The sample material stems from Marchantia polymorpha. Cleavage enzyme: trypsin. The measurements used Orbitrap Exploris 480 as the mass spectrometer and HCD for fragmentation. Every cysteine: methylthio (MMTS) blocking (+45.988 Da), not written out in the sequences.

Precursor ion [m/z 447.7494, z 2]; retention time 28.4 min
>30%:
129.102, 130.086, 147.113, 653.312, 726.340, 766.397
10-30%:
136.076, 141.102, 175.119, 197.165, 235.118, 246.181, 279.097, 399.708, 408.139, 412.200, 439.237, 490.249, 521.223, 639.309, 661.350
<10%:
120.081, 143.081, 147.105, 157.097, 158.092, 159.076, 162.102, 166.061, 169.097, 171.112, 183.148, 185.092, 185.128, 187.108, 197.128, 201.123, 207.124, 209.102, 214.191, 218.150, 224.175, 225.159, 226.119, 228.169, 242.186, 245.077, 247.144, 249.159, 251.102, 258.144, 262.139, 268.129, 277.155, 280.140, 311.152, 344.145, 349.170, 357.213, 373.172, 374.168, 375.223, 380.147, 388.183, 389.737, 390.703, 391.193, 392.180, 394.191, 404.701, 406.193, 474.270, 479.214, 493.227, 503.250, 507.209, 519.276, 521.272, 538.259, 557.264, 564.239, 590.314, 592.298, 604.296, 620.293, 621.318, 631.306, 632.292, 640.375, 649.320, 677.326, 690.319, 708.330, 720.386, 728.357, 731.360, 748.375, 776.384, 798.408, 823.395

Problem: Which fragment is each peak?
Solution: y1 (147.113) | y2 (246.181) | y3 (375.223) | y4 (490.249) | y5 (653.312) | y6 (766.397) | b2 (242.186) | b5 (649.320) | y1-H2O (129.102) | y1-NH3 (130.086) | y2-H2O (228.169) | y3-H2O (357.213) | b2-H2O (224.175) | b2-NH3 (225.159) | b4-NH3 (503.250) | b5-H2O (631.306) | b5-NH3 (632.292) | b6-NH3 (731.360) | a2 (214.191) | a5 (621.318) | prec-NH3^2 (439.237) | int DEV (344.145) | int LYD (392.180) | int YDE (408.139) | int YDEV (507.209) | int LYDE (521.223) | imm(Y) (136.076)

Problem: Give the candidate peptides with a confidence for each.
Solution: KLYDEVK, 99%